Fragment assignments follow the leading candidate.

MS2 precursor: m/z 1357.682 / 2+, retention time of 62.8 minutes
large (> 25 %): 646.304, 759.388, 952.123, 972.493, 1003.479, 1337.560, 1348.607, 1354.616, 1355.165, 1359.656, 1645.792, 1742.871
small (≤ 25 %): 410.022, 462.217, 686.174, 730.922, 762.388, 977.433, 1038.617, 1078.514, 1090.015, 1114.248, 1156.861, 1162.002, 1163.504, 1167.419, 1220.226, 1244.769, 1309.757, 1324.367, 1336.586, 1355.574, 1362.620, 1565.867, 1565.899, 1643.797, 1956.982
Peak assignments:
- y6+, 646.304
- y7+, 759.388
- b17+, 1742.871
- y9+, 972.493
- b16+, 1643.797
- y4+, 462.217
Interpretation: VTVGEVGMANEDITQVVNVIPSDAEK
Confidence: 0.60
Observed mass: 2713.349 Da

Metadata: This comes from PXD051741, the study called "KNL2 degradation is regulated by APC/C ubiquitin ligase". The sample comes from Arabidopsis thaliana. Sample conditions: extract: IgG bead affinity purification, in-gel tryptic digest. The proteins underwent trypsin digestion. Measurements were performed with maXis as the instrument.